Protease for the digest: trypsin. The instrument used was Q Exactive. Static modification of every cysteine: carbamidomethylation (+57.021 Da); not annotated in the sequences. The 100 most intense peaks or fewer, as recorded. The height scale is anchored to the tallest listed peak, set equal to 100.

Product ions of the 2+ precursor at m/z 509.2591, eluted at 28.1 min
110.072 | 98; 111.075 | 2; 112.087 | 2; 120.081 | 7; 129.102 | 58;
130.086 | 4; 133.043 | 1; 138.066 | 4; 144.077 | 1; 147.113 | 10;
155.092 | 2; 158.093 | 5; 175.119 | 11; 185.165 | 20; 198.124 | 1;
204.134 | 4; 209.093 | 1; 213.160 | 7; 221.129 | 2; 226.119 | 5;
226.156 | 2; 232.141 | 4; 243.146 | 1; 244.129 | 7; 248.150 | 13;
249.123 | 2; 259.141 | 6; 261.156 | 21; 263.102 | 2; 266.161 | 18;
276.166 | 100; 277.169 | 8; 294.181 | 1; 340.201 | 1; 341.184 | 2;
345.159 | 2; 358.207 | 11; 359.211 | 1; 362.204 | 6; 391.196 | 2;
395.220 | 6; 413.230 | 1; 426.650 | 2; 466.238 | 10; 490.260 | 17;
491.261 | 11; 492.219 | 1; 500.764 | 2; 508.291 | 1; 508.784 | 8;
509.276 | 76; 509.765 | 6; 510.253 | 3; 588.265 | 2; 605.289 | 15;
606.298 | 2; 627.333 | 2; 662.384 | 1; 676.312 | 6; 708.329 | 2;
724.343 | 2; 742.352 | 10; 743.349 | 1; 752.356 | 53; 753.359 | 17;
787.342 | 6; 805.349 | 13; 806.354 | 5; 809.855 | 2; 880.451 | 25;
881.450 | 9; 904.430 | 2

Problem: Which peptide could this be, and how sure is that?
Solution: HKFDVDTR (secure, 99%)

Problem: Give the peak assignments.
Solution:
* 110.072 = imm. H
* 111.075 = imm. H M+1
* 112.087 = imm. R-17
* 120.081 = imm. F
* 158.093 = y1-17
* 175.119 = y1
* 248.150 = b2-18
* 259.141 = y2-17
* 263.102 = internal FD
* 266.161 = b2
* 276.166 = y2
* 277.169 = y2 M+1
* 391.196 = y3
* 395.220 = b3-18
* 413.230 = b3
* 490.260 = y4
* 491.261 = y4 M+1
* 588.265 = y5-17
* 605.289 = y5
* 724.343 = b6-18
* 742.352 = b6
* 743.349 = b6 M+1
* 752.356 = y6
* 753.359 = y6 M+1
* 880.451 = y7
* 881.450 = y7 M+1

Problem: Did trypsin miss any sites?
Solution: 1, after K2.

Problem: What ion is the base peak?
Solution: The peak at m/z 276.166 is the ion y2, which here means the last 2 residues (TR), charge 1+.

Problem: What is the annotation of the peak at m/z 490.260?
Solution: m/z 490.260 is y4: the last 4 residues (VDTR), charge 1+.

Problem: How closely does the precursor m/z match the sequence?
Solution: Compared with the calculated m/z (509.2592), the error amounts to -0.3 ppm.